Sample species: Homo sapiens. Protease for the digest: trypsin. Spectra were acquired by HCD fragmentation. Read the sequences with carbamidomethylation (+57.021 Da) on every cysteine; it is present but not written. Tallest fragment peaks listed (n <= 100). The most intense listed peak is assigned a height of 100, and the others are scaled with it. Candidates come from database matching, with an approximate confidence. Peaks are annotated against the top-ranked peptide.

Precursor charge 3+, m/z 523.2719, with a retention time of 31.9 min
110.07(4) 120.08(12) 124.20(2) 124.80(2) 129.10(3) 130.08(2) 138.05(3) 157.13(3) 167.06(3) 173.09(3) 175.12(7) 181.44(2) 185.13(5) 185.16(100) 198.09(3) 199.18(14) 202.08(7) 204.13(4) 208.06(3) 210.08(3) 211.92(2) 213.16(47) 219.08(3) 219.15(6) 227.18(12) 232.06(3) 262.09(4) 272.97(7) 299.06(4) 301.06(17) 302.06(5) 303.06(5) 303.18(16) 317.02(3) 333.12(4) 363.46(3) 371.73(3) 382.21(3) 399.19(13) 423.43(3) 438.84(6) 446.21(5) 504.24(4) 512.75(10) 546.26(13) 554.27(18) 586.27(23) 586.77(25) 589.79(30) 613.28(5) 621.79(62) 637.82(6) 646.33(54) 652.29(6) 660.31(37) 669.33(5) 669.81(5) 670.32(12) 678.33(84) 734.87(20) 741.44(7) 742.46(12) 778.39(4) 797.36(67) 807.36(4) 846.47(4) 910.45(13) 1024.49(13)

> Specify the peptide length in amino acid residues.
14 residues.

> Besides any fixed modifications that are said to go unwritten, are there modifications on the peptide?
Yes, the peptide bears oxidation on M5.

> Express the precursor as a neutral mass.
M = (m/z − 1.00728) × 3 = 1566.794 Da.

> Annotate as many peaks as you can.
110.07 -> Imm-H; 157.13 -> internal LA-CO; 175.12 -> y1; 185.13 -> internal LA; 185.16 -> a2; 199.18 -> internal LL-CO; 213.16 -> b2; 219.08 -> internal AM[Oxidation]; 227.18 -> internal LL; 262.09 -> internal M[Oxidation]N; 303.18 -> y3; 333.12 -> internal AM[Oxidation]N; 399.19 -> y7^2; 446.21 -> internal LAM[Oxidation]N; 512.75 -> y9^2; 546.26 -> y5; 554.27 -> y10-CH4SO^2; 586.27 -> y10^2; 586.77 -> y10^2 13C; 589.79 -> y11-CH4SO^2; 613.28 -> y11-NH3^2; 621.79 -> y11^2; 646.33 -> y12-CH4SO^2; 660.31 -> y6; 669.33 -> y12-H2O^2; 669.81 -> y12-NH3^2; 678.33 -> y12^2; 734.87 -> y13^2; 797.36 -> y7; 910.45 -> y8; 1024.49 -> y9

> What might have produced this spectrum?
VLLAM[Oxidation]NLHNNEAGR, almost certain, 99%

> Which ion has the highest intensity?
The peak at m/z 185.16 comes from a2, that is, the first 2 residues (VL), charge 1+, minus CO.